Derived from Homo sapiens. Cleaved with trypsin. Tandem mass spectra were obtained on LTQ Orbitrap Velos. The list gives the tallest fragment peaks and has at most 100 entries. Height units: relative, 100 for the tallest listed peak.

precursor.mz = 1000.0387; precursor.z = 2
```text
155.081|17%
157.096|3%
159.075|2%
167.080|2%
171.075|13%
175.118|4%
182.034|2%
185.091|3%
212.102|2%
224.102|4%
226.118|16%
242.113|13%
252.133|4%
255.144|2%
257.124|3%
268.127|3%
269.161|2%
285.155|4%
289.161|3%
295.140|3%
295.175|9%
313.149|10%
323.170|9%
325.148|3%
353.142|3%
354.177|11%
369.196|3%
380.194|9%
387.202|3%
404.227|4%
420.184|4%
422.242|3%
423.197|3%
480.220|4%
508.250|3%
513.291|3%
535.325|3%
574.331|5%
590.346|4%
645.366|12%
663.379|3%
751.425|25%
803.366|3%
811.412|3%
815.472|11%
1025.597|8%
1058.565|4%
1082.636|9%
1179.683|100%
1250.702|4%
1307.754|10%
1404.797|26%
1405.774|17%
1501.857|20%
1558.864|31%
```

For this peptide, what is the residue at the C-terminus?
Arginine (R).

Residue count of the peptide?
23 residues in total.

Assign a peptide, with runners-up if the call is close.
{"SPGAQGPPGAPGPLGIAGITGAR": "high"}

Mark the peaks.
- y1, 175.118
- y4, 404.227
- y6, 574.331
- y7, 645.366
- y9, 815.472
- y11, 1025.597
- y12, 1082.636
- y13, 1179.683
- y13++, 590.346
- y14, 1250.702
- y15, 1307.754
- y16, 1404.797
- y17, 1501.857
- y17++, 751.425
- y18, 1558.864
- b2, 185.091
- b3, 242.113
- b4, 313.149
- y4-NH3, 387.202
- b2-H2O, 167.080
- b3-H2O, 224.102
- b4-H2O, 295.140
- b5-H2O, 423.197
- b6-H2O, 480.220
- b10-NH3, 803.366
- a2, 157.096
- a4, 285.155
- internal PG, 155.081
- internal TG, 159.075
- internal PGA, 226.118
- internal GPP, 252.133
- internal GAQ, 257.124
- internal PPGA, 323.170
- internal PGAQ, 354.177
- internal QGPP, 380.194
- internal PGPLG, 422.242
- internal PGAQGP, 508.250
- internal PGPLGI, 535.325

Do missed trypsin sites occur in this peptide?
Zero.